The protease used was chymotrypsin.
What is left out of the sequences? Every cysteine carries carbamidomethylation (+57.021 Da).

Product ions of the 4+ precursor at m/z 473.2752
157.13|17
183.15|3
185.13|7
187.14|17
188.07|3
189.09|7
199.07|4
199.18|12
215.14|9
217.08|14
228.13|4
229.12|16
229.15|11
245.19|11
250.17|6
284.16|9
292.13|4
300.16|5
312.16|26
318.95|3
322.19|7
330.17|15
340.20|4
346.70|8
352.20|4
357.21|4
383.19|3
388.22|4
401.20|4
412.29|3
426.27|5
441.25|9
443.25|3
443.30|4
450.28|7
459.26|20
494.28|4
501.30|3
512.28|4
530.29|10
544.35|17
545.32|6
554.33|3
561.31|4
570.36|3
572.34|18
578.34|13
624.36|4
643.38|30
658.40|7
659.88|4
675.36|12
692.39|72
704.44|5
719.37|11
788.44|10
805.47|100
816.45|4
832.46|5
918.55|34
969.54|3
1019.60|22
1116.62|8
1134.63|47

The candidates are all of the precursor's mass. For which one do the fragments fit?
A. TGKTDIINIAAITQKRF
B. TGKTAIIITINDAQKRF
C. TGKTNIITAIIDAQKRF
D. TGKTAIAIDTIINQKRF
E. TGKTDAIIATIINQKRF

D, sequence TGKTAIAIDTIINQKRF. Tally of matched b and y ions: 5 for A, 7 for B, 4 for C, 15 for D and 9 for E.

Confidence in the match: 99%
Labelled peaks: int(AI-CO) = 157.13, int(AI) = 185.13, int(TI-CO) = 187.14, int(DT-CO) = 189.09, int(DT-H2O) = 199.07, int(TI) = 215.14, int(DT) = 217.08, int(IN) = 228.13, int(ID) = 229.12, int(AID) = 300.16, int(IDT-H2O) = 312.16, y2 = 322.19, int(IDT) = 330.17, y5²⁺ = 346.70, int(TAIA) = 357.21, b4 = 388.22, int(AIDT) = 401.20, b5-H2O = 441.25, int(IDTI) = 443.25, y3 = 450.28, b5 = 459.26, y8-H2O²⁺ = 501.30, a6 = 544.35, b6-H2O = 554.33, y4-NH3 = 561.31, b6 = 572.34, y4 = 578.34, y10²⁺ = 624.36, b7 = 643.38, y11²⁺ = 659.88, y5-NH3 = 675.36, y5 = 692.39, y6-NH3 = 788.44, y6 = 805.47, y7 = 918.55, y8 = 1019.60, y9-H2O = 1116.62, y9 = 1134.63